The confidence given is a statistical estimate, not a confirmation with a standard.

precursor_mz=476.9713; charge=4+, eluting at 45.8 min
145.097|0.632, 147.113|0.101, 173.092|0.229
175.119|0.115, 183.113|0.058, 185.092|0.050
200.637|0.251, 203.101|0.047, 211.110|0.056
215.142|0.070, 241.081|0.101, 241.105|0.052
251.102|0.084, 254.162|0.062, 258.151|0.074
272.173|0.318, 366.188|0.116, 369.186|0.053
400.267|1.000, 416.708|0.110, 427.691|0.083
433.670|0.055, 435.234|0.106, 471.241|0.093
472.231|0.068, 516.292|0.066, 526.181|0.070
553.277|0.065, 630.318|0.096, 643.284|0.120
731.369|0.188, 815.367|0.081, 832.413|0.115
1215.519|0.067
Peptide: TAQRDNEEETTDDPRK
How sure: very strong
Could also be: none close
Modifications: none
Backbone bonds with an ion: 8 of 15
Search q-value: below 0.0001
Explained peaks:
a2	145.097
y1	147.113
b2	173.092
TT-H2O internal	185.092
y3^2	200.637
TT internal	203.101
PR internal	254.162
y4^2	258.151
y6^2	366.188
DPR internal	369.186
y3	400.267
y7^2	416.708
y8-H2O^2	472.231
y5	630.318
y6	731.369
b7	815.367
y7	832.413

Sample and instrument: The biological material was derived from Mus musculus. The proteins underwent trypsin digestion. Measured on Q Exactive Plus (HCD).